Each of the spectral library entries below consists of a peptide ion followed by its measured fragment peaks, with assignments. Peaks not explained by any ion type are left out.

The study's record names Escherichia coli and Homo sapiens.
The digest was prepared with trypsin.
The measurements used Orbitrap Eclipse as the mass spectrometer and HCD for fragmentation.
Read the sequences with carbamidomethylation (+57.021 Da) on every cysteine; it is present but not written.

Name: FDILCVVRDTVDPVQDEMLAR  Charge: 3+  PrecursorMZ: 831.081
120.08 255 imm F
169.13 124 internal-PV-CO
175.12 134 y1
197.13 89 internal-PV
201.12 71 internal-TV
235.11 83 a2
263.10 224 b2
376.19 239 b3
490.28 93 y4
529.77 116 y9^2
587.28 85 y10^2
619.32 189 y5
734.35 197 y6
822.90 76 y14^2
845.38 72 y7-NH3
862.41 391 y7
921.97 117 y16^2
961.48 117 y8
1001.99 415 y17^2
1058.53 999 y9
1173.56 191 y10
1219.61 71 b10
1318.68 104 b11
1433.71 347 b12
How sure: 0.99